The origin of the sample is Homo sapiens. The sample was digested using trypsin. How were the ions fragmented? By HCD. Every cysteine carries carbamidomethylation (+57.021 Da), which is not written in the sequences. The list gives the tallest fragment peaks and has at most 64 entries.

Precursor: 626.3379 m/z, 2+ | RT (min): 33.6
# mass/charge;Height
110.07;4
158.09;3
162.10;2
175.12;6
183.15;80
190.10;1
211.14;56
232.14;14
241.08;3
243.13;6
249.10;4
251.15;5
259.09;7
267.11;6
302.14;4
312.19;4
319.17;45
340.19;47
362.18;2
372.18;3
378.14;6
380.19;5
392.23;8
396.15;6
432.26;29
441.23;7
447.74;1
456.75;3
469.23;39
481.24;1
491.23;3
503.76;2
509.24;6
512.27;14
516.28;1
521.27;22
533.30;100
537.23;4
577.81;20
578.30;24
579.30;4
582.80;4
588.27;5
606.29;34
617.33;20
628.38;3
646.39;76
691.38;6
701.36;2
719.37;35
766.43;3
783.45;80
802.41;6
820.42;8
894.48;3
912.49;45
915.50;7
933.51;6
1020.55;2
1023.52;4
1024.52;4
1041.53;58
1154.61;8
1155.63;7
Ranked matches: {"PLEEHLTISGR": "99%"}
Molecular formula: C54H90N16O18
Monoisotopic mass: 1250.6619 Da
Mass error: -0.5 ppm
Intensity explained: 94%
Neutral mass: 1250.661 Da
Matched peaks:
- 533.30: y5
- 783.45: y7
- 183.15: a2
- 646.39: y6
- 1041.53: y9
- 211.14: b2
- 340.19: b3
- 912.49: y8
- 319.17: y3
- 469.23: b4
- 719.37: b6
- 606.29: b5
- 432.26: y4
- 521.27: y9^2
- 577.81: y10^2
- 617.33: precursor-18^2
- 512.27: y9-18^2
- 232.14: y2
- 392.23: y7^2
- 820.42: b7
- 259.09: EE internal
- 915.50: b8-18
- 441.23: a4
- 175.12: y1
- 802.41: b7-18
- 933.51: b8
- 509.24: LEEH internal
- 691.38: a6
- 243.13: LE internal
- 378.14: EEH-18 internal
- 396.15: EEH internal
- 267.11: EH internal
- 588.27: b5-18
- 380.19: EHL internal
- 251.15: HL internal
- 249.10: EH-18 internal
- 110.07: immonium H
- 302.14: y3-17
- 312.19: a3
- 1024.52: y9-18 13C
- 1023.52: y9-18
- 456.75: y8^2
- 372.18: LEE internal
- 158.09: y1-17
- 766.43: y7-17
- 241.08: EE-18 internal
- 628.38: y6-18
- 894.48: y8-18
- 362.18: EHL-18 internal
- 701.36: b6-18
- 516.28: y5-17
- 447.74: y8-18^2
- 481.24: EHLT internal